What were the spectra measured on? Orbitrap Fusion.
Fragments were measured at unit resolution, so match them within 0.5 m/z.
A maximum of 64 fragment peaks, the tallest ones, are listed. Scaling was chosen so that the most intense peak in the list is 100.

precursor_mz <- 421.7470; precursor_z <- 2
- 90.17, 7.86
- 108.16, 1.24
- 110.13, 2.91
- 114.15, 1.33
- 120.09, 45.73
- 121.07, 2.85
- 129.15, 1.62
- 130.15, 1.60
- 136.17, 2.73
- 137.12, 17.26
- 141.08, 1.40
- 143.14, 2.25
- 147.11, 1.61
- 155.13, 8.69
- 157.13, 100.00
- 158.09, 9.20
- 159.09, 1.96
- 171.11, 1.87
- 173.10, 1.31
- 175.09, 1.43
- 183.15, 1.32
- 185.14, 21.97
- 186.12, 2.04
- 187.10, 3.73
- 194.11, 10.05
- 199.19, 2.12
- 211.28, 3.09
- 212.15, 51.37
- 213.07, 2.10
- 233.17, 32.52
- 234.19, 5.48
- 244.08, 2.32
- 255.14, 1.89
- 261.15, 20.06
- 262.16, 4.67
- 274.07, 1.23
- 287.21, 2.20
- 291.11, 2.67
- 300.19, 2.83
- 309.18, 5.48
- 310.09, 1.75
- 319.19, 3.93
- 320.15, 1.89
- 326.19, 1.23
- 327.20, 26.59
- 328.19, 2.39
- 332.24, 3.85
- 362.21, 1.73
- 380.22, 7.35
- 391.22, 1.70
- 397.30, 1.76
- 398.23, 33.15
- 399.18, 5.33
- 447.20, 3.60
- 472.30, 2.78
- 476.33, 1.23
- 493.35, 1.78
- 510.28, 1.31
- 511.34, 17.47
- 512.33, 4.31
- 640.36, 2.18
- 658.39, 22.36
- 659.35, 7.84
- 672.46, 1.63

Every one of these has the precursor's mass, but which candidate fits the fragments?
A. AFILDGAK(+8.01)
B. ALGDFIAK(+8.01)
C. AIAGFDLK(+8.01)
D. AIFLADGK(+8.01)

Answer: D (AIFLADGK(+8.01)).

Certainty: 99%
Fragment ions:
- 120.09: immonium F
- 137.12: y1-H2O
- 155.13: y1
- 157.13: a2
- 185.14: b2
- 194.11: y2-H2O
- 212.15: y2
- 309.18: y3-H2O
- 327.20: y3
- 332.24: b3
- 380.22: y4-H2O
- 398.23: y4
- 399.18: y4 iso1
- 511.34: y5
- 512.33: y5 iso1
- 640.36: y6-H2O
- 658.39: y6
- 659.35: y6 iso1